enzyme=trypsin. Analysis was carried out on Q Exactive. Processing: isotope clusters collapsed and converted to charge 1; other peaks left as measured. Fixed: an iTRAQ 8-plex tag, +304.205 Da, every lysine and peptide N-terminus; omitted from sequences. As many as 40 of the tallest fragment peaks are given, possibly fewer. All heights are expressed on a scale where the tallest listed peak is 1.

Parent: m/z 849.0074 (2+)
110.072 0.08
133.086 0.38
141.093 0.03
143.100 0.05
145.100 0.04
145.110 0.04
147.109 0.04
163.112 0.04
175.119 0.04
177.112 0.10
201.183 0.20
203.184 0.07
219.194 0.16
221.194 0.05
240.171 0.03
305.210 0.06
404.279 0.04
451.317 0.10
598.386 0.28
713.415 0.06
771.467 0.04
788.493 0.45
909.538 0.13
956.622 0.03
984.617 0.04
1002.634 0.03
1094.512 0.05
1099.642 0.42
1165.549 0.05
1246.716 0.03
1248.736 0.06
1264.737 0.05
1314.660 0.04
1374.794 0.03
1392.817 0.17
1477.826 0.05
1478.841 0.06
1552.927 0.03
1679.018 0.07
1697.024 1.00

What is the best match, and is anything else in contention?
LRVDPVN[Deamidated]FK
Confidence: 0.98
Could also be: -

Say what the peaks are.
451.32: y_1, 598.39: y_2, 713.42: y_3, 909.54: y_5, 788.49: b_4, 984.62: b_6, 1099.64: b_7, 1246.72: b_8, 771.47: b_4-NH3, 956.62: a_6, 1697.02: prec, 305.21: intact tag

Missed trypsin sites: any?
1 (after R2).